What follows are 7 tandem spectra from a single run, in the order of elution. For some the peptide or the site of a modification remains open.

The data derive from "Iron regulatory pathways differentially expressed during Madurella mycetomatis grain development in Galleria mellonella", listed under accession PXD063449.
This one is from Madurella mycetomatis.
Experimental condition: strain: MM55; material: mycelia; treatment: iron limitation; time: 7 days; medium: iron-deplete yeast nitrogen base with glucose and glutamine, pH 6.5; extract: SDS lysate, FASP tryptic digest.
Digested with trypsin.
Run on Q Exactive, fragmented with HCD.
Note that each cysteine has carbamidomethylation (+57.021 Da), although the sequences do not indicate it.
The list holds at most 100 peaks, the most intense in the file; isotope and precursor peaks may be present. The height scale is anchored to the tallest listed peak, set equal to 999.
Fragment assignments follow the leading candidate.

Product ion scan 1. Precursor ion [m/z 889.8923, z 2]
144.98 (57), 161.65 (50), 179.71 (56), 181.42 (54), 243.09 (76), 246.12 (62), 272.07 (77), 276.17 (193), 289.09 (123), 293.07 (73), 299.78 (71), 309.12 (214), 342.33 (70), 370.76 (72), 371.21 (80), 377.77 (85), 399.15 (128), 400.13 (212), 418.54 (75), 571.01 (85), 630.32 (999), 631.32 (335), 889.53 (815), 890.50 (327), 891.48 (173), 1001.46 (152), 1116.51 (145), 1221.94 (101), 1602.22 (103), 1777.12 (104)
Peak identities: 276.17 y2 +TR, 630.32 y5 +PQE, 1001.46 y9, 1116.51 y10 +D, 289.09 b2 +QC, 272.07 b2-NH3, 399.15 b3-H2O, 400.13 b3-NH3, 631.32 y5+i
Leading candidate: QCQFVDANADPQETR
Reliability: 90%
Also possible: n/a
PTMs: only the fixed ones | Precursor error: +0.6 ppm | Matched intensity: 46% | Order taken from the database: Q1-C2, Q3-V5, A7-D10, P11-E13, T14-R15

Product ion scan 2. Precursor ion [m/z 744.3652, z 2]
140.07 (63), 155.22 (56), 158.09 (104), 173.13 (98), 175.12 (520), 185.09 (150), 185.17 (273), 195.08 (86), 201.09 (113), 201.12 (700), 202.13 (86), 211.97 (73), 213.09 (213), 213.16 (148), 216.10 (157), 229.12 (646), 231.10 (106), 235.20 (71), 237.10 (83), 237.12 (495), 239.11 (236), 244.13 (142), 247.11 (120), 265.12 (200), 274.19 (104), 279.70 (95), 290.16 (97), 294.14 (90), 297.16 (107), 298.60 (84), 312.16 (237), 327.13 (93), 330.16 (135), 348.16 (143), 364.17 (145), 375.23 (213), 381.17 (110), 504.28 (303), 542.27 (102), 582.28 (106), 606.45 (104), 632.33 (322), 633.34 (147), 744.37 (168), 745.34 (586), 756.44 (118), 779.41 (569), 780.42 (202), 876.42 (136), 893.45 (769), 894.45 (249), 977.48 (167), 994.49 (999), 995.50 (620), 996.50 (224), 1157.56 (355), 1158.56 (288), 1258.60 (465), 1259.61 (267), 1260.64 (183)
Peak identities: 175.12 y1 +R, 274.19 y2 +V, 375.23 y3 +T, 504.28 y4 +E, 632.33 y5 +Q, 779.41 y6 +F, 893.45 y7 +N, 994.49 y8 +T, 1157.56 y9 +Y, 1258.60 y10 +T, 229.12 b2 +VE, 330.16 b3 +T, 158.09 y1-NH3, 876.42 y7-NH3, 977.48 y8-NH3, 312.16 b3-H2O, 201.12 a2, 213.09 internal ET-H2O, 216.10 internal TN, 231.10 internal ET, 237.12 internal TY-CO, 247.11 internal TY-H2O, 265.12 internal TY, 202.13 a2+i, 633.34 y5+i, 780.42 y6+i, 894.45 y7+i, 995.50 y8+i, 996.50 y8+2i, 1158.56 y9+i, 1259.61 y10+i
Leading candidate: VETYTNFQETVR with an M+1 precursor
Reliability: 99%
Also possible: n/a
PTMs: none | Matched intensity: 72% | Order taken from the database: V1-E2

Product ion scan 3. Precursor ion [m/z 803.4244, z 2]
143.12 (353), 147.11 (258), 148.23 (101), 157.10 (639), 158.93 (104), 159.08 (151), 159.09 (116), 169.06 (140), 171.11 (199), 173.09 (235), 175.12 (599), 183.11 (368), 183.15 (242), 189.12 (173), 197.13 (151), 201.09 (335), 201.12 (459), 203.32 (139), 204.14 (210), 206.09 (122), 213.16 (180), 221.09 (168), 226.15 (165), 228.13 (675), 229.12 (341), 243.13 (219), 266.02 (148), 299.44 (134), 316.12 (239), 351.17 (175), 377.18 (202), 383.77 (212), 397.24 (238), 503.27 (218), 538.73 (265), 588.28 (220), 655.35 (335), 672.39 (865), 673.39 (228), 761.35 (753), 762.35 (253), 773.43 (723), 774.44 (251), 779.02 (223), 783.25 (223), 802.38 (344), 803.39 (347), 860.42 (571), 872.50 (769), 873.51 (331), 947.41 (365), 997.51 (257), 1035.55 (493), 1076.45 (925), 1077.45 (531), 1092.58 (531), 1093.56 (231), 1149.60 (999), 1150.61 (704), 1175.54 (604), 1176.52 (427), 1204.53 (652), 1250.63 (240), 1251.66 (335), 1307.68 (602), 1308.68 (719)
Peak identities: 175.12 y1 +R, 672.39 y6, 773.43 y7 +T, 872.50 y8 +V, 1035.55 y9 +Y, 1092.58 y10 +G, 1149.60 y11 +G, 1250.63 y12 +T, 1307.68 y13 +G, 157.10 b2 +GV, 228.13 b3 +A, 655.35 y6-NH3, 377.18 internal GGYV, 673.39 y6+i, 774.44 y7+i, 873.51 y8+i, 1150.61 y11+i, 1308.68 y13+i
Leading candidate: GVAAGTGGYVTPIGVMR
Reliability: 99%
Also possible: n/a
PTMs: none | Precursor error: -0.1 ppm | Matched intensity: 42% | Order taken from the database: G1-V2, P12-M16

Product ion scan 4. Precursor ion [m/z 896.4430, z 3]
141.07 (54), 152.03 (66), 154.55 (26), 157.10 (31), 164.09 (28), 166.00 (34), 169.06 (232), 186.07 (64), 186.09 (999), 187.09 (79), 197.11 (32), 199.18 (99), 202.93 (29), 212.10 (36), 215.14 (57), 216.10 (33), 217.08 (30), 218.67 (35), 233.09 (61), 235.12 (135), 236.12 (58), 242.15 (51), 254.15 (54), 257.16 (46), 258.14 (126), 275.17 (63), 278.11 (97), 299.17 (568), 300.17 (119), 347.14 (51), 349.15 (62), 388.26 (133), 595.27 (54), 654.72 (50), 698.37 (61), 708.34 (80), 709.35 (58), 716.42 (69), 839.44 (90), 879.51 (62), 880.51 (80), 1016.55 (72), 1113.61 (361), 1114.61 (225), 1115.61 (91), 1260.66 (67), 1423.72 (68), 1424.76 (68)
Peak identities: 275.17 y2 +QK, 388.26 y3 +L, 716.42 y6 +NTI, 879.51 y7 +Y, 1016.55 y8 +H, 1113.61 y9 +P, 1260.66 y10 +F, 1423.72 y11 +Y, 186.09 b2 +GQ, 299.17 b3 +L, 257.16 y2-H2O, 258.14 y2-NH3, 169.06 b2-NH3, 215.14 internal TI, 216.10 internal NT, 217.08 internal TD, 235.12 internal PH, 242.15 internal QL, 278.11 internal YN, 187.09 b2+i, 300.17 b3+i, 1114.61 y9+i, 1115.61 y9+2i
Leading candidate: GQLIYNSTDGNTYFPHYNTILQK
Reliability: 90%
Also possible: n/a
PTMs: none | Precursor error: +1.7 ppm | Matched intensity: 74% | Order taken from the database: G1-Q2, I4-T12, N18-I20, Q22-K23

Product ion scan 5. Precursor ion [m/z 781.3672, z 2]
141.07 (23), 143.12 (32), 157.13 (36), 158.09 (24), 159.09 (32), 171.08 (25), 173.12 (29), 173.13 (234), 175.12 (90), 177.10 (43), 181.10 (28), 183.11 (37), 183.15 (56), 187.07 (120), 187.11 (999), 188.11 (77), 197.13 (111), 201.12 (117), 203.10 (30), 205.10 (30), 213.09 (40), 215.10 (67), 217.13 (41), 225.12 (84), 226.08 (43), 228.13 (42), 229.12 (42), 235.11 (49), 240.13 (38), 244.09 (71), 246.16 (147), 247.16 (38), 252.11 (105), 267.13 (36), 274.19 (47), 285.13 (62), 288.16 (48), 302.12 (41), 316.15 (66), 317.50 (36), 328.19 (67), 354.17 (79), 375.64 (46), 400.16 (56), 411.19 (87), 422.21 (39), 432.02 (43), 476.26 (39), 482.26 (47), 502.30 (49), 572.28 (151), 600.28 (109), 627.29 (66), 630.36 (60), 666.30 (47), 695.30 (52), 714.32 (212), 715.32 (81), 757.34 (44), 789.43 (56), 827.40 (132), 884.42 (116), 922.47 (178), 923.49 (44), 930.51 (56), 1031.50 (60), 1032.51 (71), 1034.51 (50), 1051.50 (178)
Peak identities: 187.11 y2 +PA, 288.16 y3 +T, 201.12 b2 +SI, 316.15 b3 +D, 600.28 b5 +FH, 714.32 b6 +N, 827.40 b7 +L, 884.42 b8 +G, 1031.50 b9 +F, 183.11 b2-H2O, 173.13 a2, 572.28 a5, 400.16 internal DFH, 188.11 y2+i, 715.32 b6+i, 1032.51 b9+i
Leading candidate: SIDFHNLGFNETPA
Reliability: 99%
Also possible: n/a
PTMs: none | Precursor error: -0.7 ppm | Matched intensity: 46% | Order taken from the database: S1-I2, F4-H5, N10-E11, P13-A14

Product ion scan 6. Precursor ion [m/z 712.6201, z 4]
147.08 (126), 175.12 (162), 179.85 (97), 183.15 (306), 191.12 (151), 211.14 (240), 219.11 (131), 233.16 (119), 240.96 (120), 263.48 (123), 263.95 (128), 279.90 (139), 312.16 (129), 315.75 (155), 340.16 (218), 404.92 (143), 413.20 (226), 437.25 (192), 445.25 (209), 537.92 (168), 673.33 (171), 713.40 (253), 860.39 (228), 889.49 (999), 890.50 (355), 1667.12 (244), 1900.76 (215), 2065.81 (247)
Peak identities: 175.12 y1 +R, 437.25 y3 +YV, 889.49 y7, 445.25 y7²⁺, 860.39 b7, 340.16 internal PNQ, 413.20 internal PLSD, 890.50 y7+i
Leading candidate: LHDDHELNFTIPLSDPLPNQIYVR with an M+1 precursor
Reliability: 60%
Also possible: something else 40%

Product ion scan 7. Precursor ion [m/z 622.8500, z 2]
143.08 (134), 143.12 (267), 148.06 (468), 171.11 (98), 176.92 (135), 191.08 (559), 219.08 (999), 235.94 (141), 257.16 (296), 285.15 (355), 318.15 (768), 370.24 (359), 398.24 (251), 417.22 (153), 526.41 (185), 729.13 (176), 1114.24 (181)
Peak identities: 148.06 y1 +E, 219.08 b2 +SM, 318.15 b3 +V, 417.22 b4 +V, 191.08 a2, 143.12 internal IG-CO, 171.11 internal IG, 285.15 internal IGGG
Leading candidate: SMVVIGGGIIGLE
Reliability: 80%
Also possible: something else 20%